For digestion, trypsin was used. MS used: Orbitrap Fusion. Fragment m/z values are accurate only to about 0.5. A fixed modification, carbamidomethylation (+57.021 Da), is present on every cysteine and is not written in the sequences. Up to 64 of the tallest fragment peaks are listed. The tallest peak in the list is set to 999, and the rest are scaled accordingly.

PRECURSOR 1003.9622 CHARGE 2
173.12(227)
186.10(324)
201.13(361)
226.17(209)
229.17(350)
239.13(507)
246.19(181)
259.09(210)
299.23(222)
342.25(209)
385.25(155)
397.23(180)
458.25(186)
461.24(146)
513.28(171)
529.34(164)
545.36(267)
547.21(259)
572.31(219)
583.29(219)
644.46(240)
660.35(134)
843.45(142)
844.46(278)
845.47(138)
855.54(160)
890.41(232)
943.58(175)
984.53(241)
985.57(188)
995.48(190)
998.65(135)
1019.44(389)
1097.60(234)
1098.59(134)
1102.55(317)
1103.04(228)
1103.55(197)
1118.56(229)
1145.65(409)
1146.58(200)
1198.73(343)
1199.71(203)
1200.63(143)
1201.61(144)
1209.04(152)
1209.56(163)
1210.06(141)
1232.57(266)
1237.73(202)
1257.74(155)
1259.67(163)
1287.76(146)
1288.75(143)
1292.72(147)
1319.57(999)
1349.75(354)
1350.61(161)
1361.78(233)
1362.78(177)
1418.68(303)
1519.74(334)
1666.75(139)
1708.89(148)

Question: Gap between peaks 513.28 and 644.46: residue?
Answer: The distance between the peaks is 131.18, which fits the residue mass of methionine (M), 131.04.

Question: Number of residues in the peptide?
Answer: Its length is 19 residues.

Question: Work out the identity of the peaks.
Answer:
186.10  b2
299.23  b3
397.23  b4-NH3
513.28  y5
529.34  b5
644.46  y6
844.46  y8
943.58  y9
1145.65  y11
1146.58  y11 M+1
1232.57  b12-H2O
1292.72  y12
1349.75  y13
1350.61  y13 M+1
1708.89  y16

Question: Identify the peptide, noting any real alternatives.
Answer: NALDDEGFSDVSIMSHAAK
Assignment confidence: 99%
Alternatives: -

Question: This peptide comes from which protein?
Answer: Delta-aminolevulinic acid dehydratase (Nmar_0509, A9A1Z2), residues 178 to 196.

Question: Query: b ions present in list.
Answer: b2, b3 and b5.

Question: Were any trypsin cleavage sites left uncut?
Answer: No, none.

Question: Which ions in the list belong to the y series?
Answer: y5, y6, y8, y9, y11, y12, y13 and y16.